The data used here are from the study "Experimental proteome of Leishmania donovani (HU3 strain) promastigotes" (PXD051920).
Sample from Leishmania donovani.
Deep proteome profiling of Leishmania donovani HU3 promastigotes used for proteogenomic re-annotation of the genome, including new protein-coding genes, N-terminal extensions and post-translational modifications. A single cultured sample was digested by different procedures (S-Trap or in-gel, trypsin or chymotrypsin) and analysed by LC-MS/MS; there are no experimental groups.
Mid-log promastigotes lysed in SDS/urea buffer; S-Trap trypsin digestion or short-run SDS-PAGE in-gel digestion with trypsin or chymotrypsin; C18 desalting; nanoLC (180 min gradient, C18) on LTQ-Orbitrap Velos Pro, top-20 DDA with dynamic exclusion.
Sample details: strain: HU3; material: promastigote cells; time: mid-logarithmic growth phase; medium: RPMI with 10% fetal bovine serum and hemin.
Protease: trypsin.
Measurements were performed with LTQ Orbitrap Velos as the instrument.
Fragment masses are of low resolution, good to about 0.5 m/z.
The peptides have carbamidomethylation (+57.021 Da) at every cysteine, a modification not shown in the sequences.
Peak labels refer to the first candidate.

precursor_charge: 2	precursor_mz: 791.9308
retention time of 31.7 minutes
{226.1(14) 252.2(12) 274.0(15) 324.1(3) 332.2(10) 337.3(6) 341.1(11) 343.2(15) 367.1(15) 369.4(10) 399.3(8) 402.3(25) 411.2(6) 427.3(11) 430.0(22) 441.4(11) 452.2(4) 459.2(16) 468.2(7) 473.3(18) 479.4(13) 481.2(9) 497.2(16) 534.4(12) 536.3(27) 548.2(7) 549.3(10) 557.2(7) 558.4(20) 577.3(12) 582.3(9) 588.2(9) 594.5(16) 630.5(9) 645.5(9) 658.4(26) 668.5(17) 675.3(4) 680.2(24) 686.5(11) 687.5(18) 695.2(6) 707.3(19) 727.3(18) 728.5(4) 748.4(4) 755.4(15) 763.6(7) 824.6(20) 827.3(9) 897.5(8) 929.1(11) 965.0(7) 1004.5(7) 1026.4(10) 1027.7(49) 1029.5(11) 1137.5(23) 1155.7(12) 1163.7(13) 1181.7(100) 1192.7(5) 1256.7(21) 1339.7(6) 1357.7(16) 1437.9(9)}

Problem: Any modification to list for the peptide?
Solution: No, none to report.

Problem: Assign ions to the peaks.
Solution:
226.1 b2
402.3 y4
411.2 b4-NH3
430.0 y10++
473.3 y5
557.2 b5
686.5 y8
707.3 b7-H2O
897.5 b9
1155.7 y13
1163.7 b13-H2O
1181.7 b13
1256.7 y14
1339.7 y15-H2O
1357.7 y15

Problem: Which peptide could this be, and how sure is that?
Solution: KPTTEPAATAAAAPASK (very high)

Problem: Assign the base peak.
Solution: The peak at m/z 1181.7 is assigned to b13, which represents the first 13 residues (KPTTEPAATAAAA), charge 1+.

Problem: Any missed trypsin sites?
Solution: Count: 0.

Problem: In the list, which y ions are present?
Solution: y4, y5, y8, y10, y13, y14 and y15.